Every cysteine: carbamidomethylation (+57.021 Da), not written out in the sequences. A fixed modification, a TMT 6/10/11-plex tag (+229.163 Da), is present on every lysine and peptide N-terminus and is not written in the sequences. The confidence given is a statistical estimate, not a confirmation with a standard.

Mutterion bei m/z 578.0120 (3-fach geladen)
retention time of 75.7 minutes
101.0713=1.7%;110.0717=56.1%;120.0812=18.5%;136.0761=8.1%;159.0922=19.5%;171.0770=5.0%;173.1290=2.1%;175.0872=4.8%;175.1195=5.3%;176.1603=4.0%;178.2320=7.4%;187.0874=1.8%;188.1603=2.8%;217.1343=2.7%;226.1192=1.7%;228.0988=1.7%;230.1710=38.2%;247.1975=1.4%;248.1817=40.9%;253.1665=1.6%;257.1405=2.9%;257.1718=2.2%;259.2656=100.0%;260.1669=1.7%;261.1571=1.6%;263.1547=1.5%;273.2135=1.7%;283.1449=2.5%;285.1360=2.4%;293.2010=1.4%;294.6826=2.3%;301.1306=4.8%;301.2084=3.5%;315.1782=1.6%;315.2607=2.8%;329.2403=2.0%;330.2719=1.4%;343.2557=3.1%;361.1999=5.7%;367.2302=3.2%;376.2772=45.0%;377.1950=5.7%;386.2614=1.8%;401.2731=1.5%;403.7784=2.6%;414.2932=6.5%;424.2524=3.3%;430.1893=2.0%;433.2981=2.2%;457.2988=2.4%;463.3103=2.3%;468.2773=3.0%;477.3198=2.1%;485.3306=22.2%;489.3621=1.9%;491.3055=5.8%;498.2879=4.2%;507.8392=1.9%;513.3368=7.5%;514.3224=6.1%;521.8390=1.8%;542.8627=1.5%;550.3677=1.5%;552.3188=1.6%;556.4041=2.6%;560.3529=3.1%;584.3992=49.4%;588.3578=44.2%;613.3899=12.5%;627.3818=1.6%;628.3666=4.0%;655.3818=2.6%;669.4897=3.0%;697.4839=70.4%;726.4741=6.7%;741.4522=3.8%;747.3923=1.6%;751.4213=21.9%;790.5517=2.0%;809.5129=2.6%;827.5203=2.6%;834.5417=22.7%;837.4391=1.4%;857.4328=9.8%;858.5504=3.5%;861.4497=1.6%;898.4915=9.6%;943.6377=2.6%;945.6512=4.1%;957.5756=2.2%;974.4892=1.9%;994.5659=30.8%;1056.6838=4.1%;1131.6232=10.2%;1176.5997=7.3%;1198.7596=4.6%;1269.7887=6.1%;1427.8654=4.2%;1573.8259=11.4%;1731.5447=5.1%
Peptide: ALAVLHFYPDK [99%]
Mods: only the fixed ones | Formula: C78[13C]8H132N16[15N]2O19 | Theoretical neutral mass: 1731.0125 Da | Intensity explained: 49% | Cleavages seen: 10 of 10 | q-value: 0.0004 | From protein: N-acetylmuramoyl-L-alanine amidase CwlH (cwlH, P54450) | Protein's organism: Bacillus subtilis
What each peak is: [(110.07, "imm. H"), (120.08, "imm. F"), (136.08, "imm. Y"), (230.17, "tag ion"), (257.14, "int(HF-CO)"), (273.21, "a1"), (285.14, "int(HF)"), (294.68, "y3 2+"), (301.21, "b1"), (376.28, "y1"), (414.29, "b2"), (485.33, "b3"), (491.31, "y2"), (556.40, "a4"), (584.40, "b4"), (588.36, "y3"), (669.49, "a5"), (697.48, "b5"), (751.42, "y4"), (834.54, "b6"), (898.49, "y5")]

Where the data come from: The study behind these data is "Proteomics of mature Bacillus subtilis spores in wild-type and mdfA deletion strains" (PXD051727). The sample was prepared from Bacillus subtilis PY79. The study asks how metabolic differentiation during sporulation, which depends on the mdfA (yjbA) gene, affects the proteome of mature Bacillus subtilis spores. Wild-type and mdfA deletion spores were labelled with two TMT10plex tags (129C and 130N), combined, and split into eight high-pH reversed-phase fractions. Recorded for this sample: strain: PY79; material: mature spores; extract: high pH reversed-phase peptide fraction; fraction: 7. Protein cleavage by trypsin. Instrument | Orbitrap Fusion.